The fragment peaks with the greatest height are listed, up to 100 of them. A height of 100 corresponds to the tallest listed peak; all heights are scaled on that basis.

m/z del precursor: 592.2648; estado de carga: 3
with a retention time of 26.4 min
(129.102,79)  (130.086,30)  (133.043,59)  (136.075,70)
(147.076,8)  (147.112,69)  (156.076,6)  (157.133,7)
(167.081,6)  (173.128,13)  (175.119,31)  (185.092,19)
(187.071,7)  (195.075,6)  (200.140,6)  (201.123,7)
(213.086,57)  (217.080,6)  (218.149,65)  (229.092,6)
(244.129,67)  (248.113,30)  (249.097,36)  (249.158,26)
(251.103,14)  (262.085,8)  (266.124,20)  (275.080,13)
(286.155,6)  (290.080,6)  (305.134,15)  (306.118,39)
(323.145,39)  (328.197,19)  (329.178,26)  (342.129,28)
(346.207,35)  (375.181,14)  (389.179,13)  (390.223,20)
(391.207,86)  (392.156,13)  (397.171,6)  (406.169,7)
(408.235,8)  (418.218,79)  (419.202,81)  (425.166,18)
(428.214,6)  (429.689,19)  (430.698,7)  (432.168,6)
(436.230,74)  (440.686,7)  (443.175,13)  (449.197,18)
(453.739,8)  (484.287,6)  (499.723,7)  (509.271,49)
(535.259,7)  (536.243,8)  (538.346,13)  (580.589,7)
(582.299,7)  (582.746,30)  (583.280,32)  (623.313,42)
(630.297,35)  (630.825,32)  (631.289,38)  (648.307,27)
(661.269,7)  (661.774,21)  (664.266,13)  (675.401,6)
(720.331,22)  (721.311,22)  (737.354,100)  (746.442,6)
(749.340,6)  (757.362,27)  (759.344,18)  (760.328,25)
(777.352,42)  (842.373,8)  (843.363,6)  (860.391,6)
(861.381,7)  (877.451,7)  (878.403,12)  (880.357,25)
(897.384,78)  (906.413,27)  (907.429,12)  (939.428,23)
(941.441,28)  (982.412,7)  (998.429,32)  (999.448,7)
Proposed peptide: QHGIPDETC(cam)NNYQAK
P(correct): 99%
Mods: carbamidomethylation on C9 | Formula: C73H111N23O27S | Monoisotopic mass: 1773.7740 Da | Intensity explained: 68% | Residues the ladder does not order: Q1-H2, P5-D6
Assignments:
y1-18	129.102
y1-17	130.086
imm. C(cam)	133.043
imm. Y	136.075
y1	147.112
internal PD-28	185.092
y2-18	200.140
y2-17	201.123
internal PD	213.086
y2	218.149
internal NN	229.092
b2-18	248.113
b2-17	249.097
internal TC(cam)	262.085
b2	266.124
internal C(cam)N	275.080
b3-18	305.134
b3-17	306.118
b3	323.145
y3-18	328.197
y3-17	329.178
internal PDE	342.129
y3	346.207
b7^2	389.179
internal NNY	392.156
internal NYQ	406.169
a4	408.235
b4-18	418.218
b4-17	419.202
b8-18^2	430.698
b4	436.230
y7-17^2	440.686
internal PDET	443.175
y7^2	449.197
y8^2	499.723
y4	509.271
y5	623.313
b6-18	630.297
b6	648.307
y11-17^2	661.774
y6-17	720.331
y6	737.354
b7-18	759.344
b7-17	760.328
b7	777.352
b8-18	860.391
b8	878.403
y7-17	880.357
y7	897.384
y8	998.429

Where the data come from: This sample is of Homo sapiens origin. Recorded for this sample: material: cultured cells; medium: RPMI 1640 with 10% fetal calf serum. The fragments were produced by HCD.